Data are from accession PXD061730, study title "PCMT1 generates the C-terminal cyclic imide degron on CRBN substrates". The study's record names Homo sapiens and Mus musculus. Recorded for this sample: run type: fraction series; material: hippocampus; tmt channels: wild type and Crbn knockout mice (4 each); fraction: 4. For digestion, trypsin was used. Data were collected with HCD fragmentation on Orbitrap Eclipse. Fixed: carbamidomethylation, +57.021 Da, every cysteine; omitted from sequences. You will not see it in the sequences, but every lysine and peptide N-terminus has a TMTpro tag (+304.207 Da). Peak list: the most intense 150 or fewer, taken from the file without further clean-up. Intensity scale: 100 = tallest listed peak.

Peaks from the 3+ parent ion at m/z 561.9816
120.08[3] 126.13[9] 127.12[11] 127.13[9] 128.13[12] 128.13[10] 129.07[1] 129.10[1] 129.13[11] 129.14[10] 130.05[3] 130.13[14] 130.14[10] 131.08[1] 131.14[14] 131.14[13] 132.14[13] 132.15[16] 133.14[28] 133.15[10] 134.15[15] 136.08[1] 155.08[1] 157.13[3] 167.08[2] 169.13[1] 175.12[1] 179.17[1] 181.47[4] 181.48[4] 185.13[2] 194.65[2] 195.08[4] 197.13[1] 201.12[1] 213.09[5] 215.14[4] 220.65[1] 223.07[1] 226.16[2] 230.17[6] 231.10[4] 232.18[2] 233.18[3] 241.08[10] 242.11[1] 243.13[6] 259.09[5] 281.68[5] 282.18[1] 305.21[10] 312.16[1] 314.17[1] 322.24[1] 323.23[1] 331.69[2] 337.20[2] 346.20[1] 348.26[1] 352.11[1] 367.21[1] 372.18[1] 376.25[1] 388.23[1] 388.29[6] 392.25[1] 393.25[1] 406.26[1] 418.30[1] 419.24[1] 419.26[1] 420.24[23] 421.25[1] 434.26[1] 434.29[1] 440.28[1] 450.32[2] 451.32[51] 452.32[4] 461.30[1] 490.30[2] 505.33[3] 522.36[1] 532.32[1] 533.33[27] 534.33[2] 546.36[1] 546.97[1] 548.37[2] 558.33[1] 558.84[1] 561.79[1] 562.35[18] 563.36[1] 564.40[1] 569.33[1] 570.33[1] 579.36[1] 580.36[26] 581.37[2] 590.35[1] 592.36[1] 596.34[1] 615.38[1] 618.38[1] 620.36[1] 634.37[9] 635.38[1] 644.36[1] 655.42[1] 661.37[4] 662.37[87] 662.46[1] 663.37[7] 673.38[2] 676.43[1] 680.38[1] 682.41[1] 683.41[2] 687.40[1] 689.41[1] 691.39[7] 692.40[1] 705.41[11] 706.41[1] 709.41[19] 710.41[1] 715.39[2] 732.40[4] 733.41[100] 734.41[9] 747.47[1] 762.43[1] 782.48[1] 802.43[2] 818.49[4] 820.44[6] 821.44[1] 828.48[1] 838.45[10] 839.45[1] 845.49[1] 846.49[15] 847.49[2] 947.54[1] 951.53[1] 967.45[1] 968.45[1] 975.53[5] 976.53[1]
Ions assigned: 451.32 [y1 +K], 226.16 [y1^2], 580.36 [y2 +E], 709.41 [y3 +E], 838.45 [y4 +E], 951.53 [y5 +L], 420.24 [b1 +D], 533.33 [b2 +L], 662.37 [b3 +E], 733.41 [b4 +A], 846.49 [b5 +L], 975.53 [b6 +E], 434.29 [y1-NH3], 562.35 [y2-H2O], 281.68 [y2-H2O^2], 691.39 [y3-H2O], 346.20 [y3-H2O^2], 820.44 [y4-H2O], 644.36 [b3-H2O], 715.39 [b4-H2O], 828.48 [b5-H2O], 392.25 [a1], 505.33 [a2], 634.37 [a3], 705.41 [a4], 818.49 [a5], 947.54 [a6], 157.13 [internal AL-CO], 185.13 [internal AL], 215.14 [internal LE-CO], 231.10 [internal EE-CO], 241.08 [internal EE-H2O], 243.13 [internal LE], 259.09 [internal EE], 314.17 [internal LEA], 372.18 [internal LEE], 305.21 [whole tag], 126.13 [tag reporter], 127.12 [tag reporter], 127.13 [tag reporter], 128.13 [tag reporter], 128.13 [tag reporter], 129.13 [tag reporter], 129.14 [tag reporter], 130.13 [tag reporter], 130.14 [tag reporter], 131.14 [tag reporter], 131.14 [tag reporter], 132.14 [tag reporter], 132.15 [tag reporter], 133.14 [tag reporter], 133.15 [tag reporter], 134.15 [tag reporter], 282.18 [y2-H2O^2 13C], 421.25 [b1 13C], 452.32 [y1 13C], 534.33 [b2 13C], 563.36 [y2-H2O 13C], 581.37 [y2 13C], 635.38 [a3 13C], 663.37 [b3 13C], 692.40 [y3-H2O 13C], 706.41 [a4 13C], 710.41 [y3 13C], 734.41 [b4 13C], 821.44 [y4-H2O 13C], 839.45 [y4 13C], 847.49 [b5 13C], 976.53 [b6 13C]
Top hit: DLEALEEEK, probability 0.99
PTMs: only the fixed ones
Elemental formula: C61[13C]14H124N12[15N]4O26
Precursor error: +0.4 ppm
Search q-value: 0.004
Species: Mus musculus
Neutral mass: 1682.923 Da
Stretches of unproven order: none